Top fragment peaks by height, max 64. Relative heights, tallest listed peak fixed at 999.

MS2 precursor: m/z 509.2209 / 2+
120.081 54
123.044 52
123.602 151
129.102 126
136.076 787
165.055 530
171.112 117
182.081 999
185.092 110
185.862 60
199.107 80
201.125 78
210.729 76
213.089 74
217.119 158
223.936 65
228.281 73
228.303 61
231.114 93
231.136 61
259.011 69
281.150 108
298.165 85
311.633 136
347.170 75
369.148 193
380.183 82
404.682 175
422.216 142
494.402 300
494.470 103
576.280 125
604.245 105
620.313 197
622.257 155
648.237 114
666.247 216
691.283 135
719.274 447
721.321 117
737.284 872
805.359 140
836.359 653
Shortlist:
1. DPNDHSAVY (confidence 0.99)
Modifications: none
Formula: C43H60N12O17
Calculated mass: 1016.4199 Da
Share of listed intensity explained: 60%
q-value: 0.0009
Protein match: Zinc finger protein 462 (ZNF462, Q96JM2)
Location: 878-886
Neutral mass: 1016.427 Da
Interpreted peaks: y1 at 182.081; b7 at 737.284; imm. Y at 136.076; b8 at 836.359; b7-H2O at 719.274; b6 at 666.247; b7^2+ at 369.148; int(PNDHSA) at 622.257; y7 at 805.359; y5 at 576.280; int(AV) at 171.112; b6-H2O at 648.237; a2 at 185.092; y2 at 281.150; b2 at 213.089

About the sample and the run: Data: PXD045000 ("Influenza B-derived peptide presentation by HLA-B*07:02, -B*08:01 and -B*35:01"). Sample source (organism): Homo sapiens. Experimental condition: strain: C1R.B*35:01; material: B-lymphoblastoid cells; genotype: transfected with HLA-B*35:01; treatment: uninfected; extract: HLA class I peptides immunopurified with W6/32 antibody; fraction: pool 7. Enzyme: none (no digestion step). Instrument = Q Exactive.